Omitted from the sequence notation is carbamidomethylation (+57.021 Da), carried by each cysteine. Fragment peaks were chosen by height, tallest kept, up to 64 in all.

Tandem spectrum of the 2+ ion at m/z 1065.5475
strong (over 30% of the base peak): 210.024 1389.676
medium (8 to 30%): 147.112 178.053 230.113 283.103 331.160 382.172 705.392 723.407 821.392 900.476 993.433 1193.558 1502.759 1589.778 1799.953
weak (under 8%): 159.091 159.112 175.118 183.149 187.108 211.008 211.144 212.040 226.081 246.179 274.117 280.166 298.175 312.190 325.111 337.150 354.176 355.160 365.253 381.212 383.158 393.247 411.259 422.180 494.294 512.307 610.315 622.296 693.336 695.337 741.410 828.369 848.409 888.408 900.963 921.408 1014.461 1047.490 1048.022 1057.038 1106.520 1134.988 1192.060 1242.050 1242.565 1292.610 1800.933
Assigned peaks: y1 +R (175.118); y3 +SC (422.180); y5 +SI (622.296); y6 +A (693.336); y7 +Q (821.392); y9 +GD (993.433); y10 +L (1106.520); y11 +S (1193.558); y12 +V (1292.610); y13 +P (1389.676); y13^2+ (695.337); y14 +L (1502.759); y15 +S (1589.778); y17^2+ +PL (900.476); b2 +TQ (230.113); b3 +T (331.160); b7 (741.410); b6-H2O (610.315); b7-H2O (723.407); precursor-NH3^2+ (1057.038); VS-CO internal (159.112); PL-CO internal (183.149); VS internal (187.108); PL internal (211.144); PLS-H2O internal (280.166); PLS internal (298.175); TPL internal (312.190); PLSL internal (411.259)
Shortlist:
#1 TQTPLSLPVSLGDQASISCR, probability 0.99
PTMs: only the fixed ones | Chemical formula: C89H152N26O32S | Calculated mass: 2129.0787 Da | Cleavage: one end was not made by the enzyme

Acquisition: Species in the dataset: Homo sapiens and Mus musculus. Protease for the digest: trypsin. Which instrument? Q Exactive.